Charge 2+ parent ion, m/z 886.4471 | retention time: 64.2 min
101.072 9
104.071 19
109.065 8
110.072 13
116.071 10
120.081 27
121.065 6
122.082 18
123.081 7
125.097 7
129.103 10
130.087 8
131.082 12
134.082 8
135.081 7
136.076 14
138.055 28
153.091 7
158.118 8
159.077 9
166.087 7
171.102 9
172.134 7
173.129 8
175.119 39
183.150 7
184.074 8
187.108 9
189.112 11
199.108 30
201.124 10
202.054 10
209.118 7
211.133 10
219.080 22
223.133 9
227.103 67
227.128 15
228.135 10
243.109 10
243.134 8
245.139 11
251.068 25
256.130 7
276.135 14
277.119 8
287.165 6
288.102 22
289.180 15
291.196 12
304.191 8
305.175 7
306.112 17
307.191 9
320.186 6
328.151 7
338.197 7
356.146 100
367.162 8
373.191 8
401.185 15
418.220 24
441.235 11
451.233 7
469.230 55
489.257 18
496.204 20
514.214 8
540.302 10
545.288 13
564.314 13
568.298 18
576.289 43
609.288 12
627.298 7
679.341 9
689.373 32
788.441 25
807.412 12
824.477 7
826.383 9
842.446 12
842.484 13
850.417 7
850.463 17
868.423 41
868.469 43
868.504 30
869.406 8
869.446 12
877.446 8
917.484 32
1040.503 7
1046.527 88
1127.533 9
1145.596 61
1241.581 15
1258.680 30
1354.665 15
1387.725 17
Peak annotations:
y1: 175.119
y3: 418.220
y4: 489.257
y5: 576.289
y6: 689.373
y7: 788.441
y8: 917.484
y9: 1046.527
y10: 1145.596
y11: 1258.680
y12: 1387.725
y14^2+: 807.412
b2: 159.077
b3: 256.130
b5: 514.214
b6: 627.298
b13: 1354.665
b4-18: 367.162
b5-18: 496.204
b6-18: 609.288
a2: 131.082
a3: 228.135
prec-18^2+: 877.446
internal PEE: 356.146
internal PEEL: 469.230
internal PEELV: 568.298
Best hit: SAPEELVQ[Deamidated]Q[Deamidated]VLSAGWR
Probability correct: 0.90
Alternatives: none
Mods: deamidation on Q8 and deamidation on Q9
Chemical formula: C78H122N20O27
Precursor mass error: +0.5 ppm
Share of listed intensity explained: 42%
Bond coverage: 13 of 15

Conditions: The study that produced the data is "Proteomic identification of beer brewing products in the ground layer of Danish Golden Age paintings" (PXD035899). Sample details: material: painting ground layer (canvas). Proteolysis: trypsin. Instrument and fragmentation method: Q Exactive HF, HCD.